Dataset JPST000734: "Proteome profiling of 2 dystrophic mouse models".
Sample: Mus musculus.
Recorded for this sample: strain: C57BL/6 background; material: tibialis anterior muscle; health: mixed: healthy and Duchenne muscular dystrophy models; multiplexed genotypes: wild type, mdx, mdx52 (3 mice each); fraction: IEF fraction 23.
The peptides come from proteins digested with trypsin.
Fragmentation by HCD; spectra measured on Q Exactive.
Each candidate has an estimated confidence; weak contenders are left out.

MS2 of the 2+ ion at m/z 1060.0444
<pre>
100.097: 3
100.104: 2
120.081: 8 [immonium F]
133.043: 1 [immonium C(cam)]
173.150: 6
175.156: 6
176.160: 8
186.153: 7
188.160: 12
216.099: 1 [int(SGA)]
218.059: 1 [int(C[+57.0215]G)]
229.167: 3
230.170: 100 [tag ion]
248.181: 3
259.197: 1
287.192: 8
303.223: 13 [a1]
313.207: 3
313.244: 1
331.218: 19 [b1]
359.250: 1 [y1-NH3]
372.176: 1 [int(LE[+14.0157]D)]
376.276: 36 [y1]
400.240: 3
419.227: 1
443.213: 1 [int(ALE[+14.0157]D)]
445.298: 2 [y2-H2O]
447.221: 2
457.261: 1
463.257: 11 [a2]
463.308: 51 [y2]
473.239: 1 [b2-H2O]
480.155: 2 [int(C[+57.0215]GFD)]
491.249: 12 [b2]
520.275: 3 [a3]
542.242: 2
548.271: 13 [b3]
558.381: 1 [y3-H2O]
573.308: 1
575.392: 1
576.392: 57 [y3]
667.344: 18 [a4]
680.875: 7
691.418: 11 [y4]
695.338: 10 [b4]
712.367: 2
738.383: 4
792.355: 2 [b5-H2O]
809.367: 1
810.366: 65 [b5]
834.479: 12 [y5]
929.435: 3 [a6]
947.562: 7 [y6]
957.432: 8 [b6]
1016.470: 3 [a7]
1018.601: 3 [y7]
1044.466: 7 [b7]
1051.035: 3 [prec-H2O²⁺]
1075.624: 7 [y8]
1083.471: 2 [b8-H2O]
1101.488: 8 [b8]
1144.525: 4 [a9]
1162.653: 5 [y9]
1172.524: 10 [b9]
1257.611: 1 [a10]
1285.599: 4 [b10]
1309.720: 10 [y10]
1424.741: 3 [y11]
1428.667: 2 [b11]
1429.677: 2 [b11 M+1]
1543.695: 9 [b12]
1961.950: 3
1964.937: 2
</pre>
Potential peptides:
1. [+229.1629]-TC[+57.0215]GFDFSGALE[+14.0157]DISK[+229.1629] (good, 90%)
Molecular formula: C88[13C]8H149N19[15N]2O30S; Precursor error: +1.6 ppm; Intensity explained: 86%; Species: Mus musculus; Neutral mass: 2118.074 Da